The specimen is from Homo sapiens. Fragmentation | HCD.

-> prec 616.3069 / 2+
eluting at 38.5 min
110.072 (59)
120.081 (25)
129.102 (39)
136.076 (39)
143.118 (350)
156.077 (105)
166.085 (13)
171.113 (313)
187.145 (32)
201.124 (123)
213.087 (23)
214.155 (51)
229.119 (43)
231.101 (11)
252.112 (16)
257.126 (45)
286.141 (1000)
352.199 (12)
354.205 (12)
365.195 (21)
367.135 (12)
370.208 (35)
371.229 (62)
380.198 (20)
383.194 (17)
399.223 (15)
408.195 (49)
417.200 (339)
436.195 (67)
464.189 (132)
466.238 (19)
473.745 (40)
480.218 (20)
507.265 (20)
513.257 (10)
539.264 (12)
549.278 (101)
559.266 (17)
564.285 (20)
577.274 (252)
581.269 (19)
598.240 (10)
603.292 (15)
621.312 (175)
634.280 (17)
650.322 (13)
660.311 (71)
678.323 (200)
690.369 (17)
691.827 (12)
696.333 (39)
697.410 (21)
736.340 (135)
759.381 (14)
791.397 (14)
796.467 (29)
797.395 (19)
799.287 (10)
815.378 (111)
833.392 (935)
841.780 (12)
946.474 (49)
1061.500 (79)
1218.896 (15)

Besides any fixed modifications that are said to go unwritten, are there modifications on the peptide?
No modifications to list.

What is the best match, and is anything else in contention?
GLDLPDGGHLTH
Assignment confidence: very strong

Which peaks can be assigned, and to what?
156.077 y1 +H | 257.126 y2 +T | 370.208 y3 +L | 507.265 y4 +H | 564.285 y5 +G | 621.312 y6 +G | 736.340 y7 +D | 833.392 y8 +P | 417.200 y8++ | 946.474 y9 +L | 473.745 y9++ | 1061.500 y10 +D | 171.113 b2 +GL | 286.141 b3 +D | 399.223 b4 +L | 352.199 y3-H2O | 815.378 y8-H2O | 408.195 y8-H2O++ | 650.322 b7-H2O | 143.118 a2 | 371.229 a4 | 201.124 internal LD-CO | 213.087 internal PD | 229.119 internal LD | 365.195 internal GGHL | 367.135 internal DGGH | 383.194 internal LPDG | 464.189 internal PDGGH | 577.274 internal PDGGHL | 110.072 imm(H)

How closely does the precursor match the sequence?
The theoretical value, m/z 616.3069, yields a relative error of 0.0 ppm.

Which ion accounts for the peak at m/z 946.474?
Identity of m/z 946.474: y9 - the last 9 residues (LPDGGHLTH), charge 1+.

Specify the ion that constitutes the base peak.
The identity of the m/z 286.141 peak is b3: the first 3 residues (GLD), charge 1+.

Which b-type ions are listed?
b2, b3 and b4.